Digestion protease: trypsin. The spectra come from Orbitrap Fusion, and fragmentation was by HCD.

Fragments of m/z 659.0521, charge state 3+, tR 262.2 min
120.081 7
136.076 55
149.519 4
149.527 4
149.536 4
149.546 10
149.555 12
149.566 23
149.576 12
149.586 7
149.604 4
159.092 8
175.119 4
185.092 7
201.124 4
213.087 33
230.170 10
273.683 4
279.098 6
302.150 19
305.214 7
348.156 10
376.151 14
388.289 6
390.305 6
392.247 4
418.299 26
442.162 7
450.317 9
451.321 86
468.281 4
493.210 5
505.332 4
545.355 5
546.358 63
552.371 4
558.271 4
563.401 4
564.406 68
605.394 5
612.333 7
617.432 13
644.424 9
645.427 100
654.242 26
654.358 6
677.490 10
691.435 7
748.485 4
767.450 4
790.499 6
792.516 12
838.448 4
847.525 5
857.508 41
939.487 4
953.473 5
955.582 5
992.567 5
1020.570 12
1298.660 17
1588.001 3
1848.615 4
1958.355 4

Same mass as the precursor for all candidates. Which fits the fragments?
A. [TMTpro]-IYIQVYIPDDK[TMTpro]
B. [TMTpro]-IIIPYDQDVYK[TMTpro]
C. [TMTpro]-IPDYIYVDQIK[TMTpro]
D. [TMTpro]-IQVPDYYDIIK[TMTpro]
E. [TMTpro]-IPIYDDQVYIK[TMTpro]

Best fit: D
Matched ions (b and y): 2 for A, 2 for B, 3 for C, 11 for D and 3 for E.

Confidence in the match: secure, 99%
Peak annotations:
645.427 b3
451.321 y1
564.406 y2
546.358 b2
136.076 Y immonium
857.508 b5
213.087 int PD
418.299 b1
654.242 int PDYYD
1298.660 b8
376.151 int PDY
617.432 a3
1020.570 b6
792.516 y4
677.490 y3
442.162 int DYY
305.214 tag ion
185.092 int PD-CO
279.098 int DY
390.305 a1
955.582 y5